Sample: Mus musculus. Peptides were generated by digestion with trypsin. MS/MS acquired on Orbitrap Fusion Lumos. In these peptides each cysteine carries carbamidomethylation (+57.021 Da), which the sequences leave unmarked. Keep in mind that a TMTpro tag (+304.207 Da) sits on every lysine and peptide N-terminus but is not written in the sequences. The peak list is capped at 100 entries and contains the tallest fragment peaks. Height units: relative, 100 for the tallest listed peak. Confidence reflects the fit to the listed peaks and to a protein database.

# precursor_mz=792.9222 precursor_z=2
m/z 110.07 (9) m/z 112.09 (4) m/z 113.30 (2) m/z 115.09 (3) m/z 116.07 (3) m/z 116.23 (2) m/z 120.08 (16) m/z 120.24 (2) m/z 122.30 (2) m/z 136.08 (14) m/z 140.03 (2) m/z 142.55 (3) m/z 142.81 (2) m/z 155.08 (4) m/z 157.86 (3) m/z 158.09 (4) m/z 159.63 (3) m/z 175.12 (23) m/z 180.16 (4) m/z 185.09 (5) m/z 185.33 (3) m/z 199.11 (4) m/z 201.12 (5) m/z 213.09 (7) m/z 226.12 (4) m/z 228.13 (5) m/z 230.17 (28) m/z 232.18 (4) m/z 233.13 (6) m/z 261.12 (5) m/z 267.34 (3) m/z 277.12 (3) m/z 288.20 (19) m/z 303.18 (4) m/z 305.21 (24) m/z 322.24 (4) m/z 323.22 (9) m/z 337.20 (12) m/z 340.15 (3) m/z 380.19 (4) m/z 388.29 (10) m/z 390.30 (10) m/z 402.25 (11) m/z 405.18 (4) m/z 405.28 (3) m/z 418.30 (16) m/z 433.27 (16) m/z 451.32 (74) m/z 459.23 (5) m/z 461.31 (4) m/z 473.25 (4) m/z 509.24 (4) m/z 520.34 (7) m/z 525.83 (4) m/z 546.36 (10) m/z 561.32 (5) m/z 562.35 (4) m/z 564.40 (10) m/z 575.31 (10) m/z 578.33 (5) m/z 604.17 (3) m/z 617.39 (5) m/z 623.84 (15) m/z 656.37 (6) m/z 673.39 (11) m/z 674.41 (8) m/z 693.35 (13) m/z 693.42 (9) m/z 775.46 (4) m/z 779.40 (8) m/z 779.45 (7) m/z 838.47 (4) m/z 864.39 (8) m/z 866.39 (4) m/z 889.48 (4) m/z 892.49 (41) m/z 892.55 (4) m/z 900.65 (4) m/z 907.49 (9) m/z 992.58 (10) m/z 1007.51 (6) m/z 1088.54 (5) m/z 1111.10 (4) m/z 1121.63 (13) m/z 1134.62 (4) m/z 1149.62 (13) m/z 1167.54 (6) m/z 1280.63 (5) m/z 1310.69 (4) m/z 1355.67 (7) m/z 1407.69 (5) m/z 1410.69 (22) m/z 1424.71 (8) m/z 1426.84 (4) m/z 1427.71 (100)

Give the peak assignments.
892.49 y7+, 305.21 intact tag, 175.12 y1+, 120.08 immonium F, 418.30 b1+, 693.35 b3+, 402.25 y3+, 390.30 a1+, 907.49 b5+, 779.40 y6+, 1007.51 y8+, 1167.54 y9+, 578.33 b2+, 158.09 y1-NH3+, 112.09 immonium R-NH3, 889.48 b5-H2O+

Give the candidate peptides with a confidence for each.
{"LCDLTFEQVR": "99%"}

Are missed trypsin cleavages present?
No missed cleavages.